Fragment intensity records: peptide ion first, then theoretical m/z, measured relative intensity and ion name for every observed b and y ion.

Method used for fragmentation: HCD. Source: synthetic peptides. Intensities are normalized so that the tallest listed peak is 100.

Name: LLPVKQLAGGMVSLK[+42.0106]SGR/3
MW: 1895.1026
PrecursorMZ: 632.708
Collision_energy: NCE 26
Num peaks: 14
227.175 16 b2
319.172 12 y3
345.201 5 y6++
394.735 11 y7++
489.278 18 y4
602.362 17 y5
689.394 59 y6
737.414 6 y14++
788.462 17 y7
835.475 100 y16++
919.503 4 y8
977.614 5 b10
1033.546 6 y10
1108.655 5 b11

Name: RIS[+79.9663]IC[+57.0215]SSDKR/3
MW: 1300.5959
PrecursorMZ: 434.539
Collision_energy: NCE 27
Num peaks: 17
152.111 27 y2++
175.119 14 y1
253.140 12 y4++
270.192 29 b2
296.656 22 y5++
303.214 54 y2
355.656 2 b5++
376.671 20 y6++
418.241 22 y3
433.213 9 y7++
437.191 2 b3
505.273 47 y4
550.275 6 b4
592.305 100 y5
710.306 6 b5
752.336 16 y6
999.397 6 b8

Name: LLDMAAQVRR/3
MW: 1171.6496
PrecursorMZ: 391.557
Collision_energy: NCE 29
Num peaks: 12
175.119 17 y1
227.175 5 b2
315.196 4 y5++
342.202 3 b3
350.714 8 y6++
416.235 62 y7++
430.288 2 y3
473.748 100 y8++
530.290 48 y9++
558.347 2 y4
629.384 3 y5
700.421 2 y6

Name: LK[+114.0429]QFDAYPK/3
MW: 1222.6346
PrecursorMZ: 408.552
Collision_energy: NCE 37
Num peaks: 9
147.113 21 y1
244.166 100 y2
297.150 2 y5++
356.229 6 b2
407.229 11 y3
478.266 8 y4
484.288 11 b3
593.293 8 y5
740.361 1 y6

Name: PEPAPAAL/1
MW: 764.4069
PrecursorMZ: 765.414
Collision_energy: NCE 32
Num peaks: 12
203.139 4 y2
227.103 48 b2
274.176 3 y3
324.155 18 b3
371.229 100 y4
395.193 35 b4
442.266 6 y5
492.245 3 b5
539.319 41 y6
563.282 3 b6
634.320 5 b7
668.361 2 y7

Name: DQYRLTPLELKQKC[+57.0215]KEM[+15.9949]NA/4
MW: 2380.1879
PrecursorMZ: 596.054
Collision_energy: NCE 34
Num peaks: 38
204.098 21 y2
244.093 100 b2
282.132 49 b4++
338.674 14 b5++
351.133 20 y3
389.198 49 b6++
407.156 3 b3
437.725 21 b7++
448.702 3 y7++
465.564 1 y11+++
480.176 4 y4
494.267 4 b8++
503.258 4 y12+++
512.731 4 y8++
535.609 45 y13+++
558.788 4 b9++
563.257 87 b4
569.292 4 y14+++
576.779 20 y9++
608.271 10 y5
633.321 34 y10++
659.020 7 y16+++
676.341 70 b5
679.377 3 b11++
697.842 45 y11++
713.375 31 y17+++
726.706 3 b17+++
754.384 34 y12++
764.721 4 b18+++
768.302 13 y6
777.389 82 b6
802.910 70 y13++
853.434 3 y14++
896.396 13 y7
1024.455 8 y8
1089.556 3 b17++
1116.568 6 b9
1152.550 4 y9

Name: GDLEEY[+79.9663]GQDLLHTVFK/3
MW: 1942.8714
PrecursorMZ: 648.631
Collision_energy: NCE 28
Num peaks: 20
147.113 33 y1
173.056 22 b2
286.140 51 b3
294.181 47 y2
316.182 4 y5++
393.250 9 y3
415.182 15 b4
429.266 6 y7++
486.779 5 y8++
494.297 28 y4
579.319 34 y10++
631.356 53 y5
700.834 75 y11++
744.440 39 y6
765.355 100 y12++
829.877 50 y13++
857.524 25 y7
886.419 21 y14++
972.551 36 y8
1157.631 9 y10

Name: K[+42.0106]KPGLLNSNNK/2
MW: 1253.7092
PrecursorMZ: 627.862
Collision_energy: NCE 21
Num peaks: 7
299.208 66 b2
478.762 3 y9++
542.809 2 y10++
566.366 2 b5
576.274 2 y5
689.358 3 y6
956.516 100 y9

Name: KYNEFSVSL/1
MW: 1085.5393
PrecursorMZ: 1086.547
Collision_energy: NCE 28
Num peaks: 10
219.134 2 y2
406.208 7 b3
535.251 22 b4
552.303 3 y5
682.320 39 b5
769.352 35 b6
795.388 4 y7
868.420 100 b7
955.452 35 b8
958.452 2 y8